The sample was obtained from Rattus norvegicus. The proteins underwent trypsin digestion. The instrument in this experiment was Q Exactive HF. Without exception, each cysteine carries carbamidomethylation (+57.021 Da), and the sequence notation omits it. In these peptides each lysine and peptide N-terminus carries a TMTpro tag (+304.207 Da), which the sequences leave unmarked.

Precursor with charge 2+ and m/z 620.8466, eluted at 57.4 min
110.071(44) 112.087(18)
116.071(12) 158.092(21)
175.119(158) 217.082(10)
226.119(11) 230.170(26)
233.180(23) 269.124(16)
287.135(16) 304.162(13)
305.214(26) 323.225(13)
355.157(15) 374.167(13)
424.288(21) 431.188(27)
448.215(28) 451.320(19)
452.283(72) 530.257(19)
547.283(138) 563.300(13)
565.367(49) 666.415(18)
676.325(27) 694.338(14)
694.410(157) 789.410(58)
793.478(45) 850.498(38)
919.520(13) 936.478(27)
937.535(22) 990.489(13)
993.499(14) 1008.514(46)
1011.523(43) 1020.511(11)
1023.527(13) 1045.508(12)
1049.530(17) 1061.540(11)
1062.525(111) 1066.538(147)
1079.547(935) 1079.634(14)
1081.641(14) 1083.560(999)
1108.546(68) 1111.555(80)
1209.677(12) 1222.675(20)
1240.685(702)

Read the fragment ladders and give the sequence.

With m/z 620.8466 and charge 2+, the precursor has a neutral mass of 1239.679 Da.

y series, reading in from the C-terminus, initial value water plus a proton (19.018):
y1 175.119: +156.101 = R
y2 304.162: +129.043 = E
y4 448.215: +144.053 = perhaps G + S (order unknown)
y5 547.283: +99.068 = V
y6 676.325: +129.042 = E
y7 789.410: +113.085 = L/I
From the final y ion to the whole peptide (MH+): 451.28 = F with the terminal +304.21

b ladder, read from the N-terminal end, beginning with a proton (1.007):
b1 452.283: +451.276 = F with the terminal +304.21
b2 565.367: +113.084 = L/I
b3 694.410: +129.043 = E
b4 793.478: +99.068 = V
b5 850.498: +57.020 = G
b6 937.535: +87.037 = S
Between the last b ion and the whole peptide (MH+ - H2O): 285.14 = perhaps E + R, or V + W (order unknown)

FLEVGSER, calculated mass 1239.678 Da, is the peptide that was matched. Caveat: nothing in these steps tells L from I.

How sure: 99%
Fragment annotation: 112.087 imm R-NH3, 158.092 y1-NH3, 175.119 y1, 287.135 y2-NH3, 304.162 y2, 305.214 cleaved tag, 374.167 y3-NH3, 424.288 a1, 431.188 y4-NH3, 448.215 y4, 452.283 b1, 530.257 y5-NH3, 547.283 y5, 565.367 b2, 666.415 a3, 676.325 y6, 694.410 b3, 789.410 y7, 793.478 b4, 850.498 b5, 919.520 b6-H2O, 937.535 b6, 1240.685 parent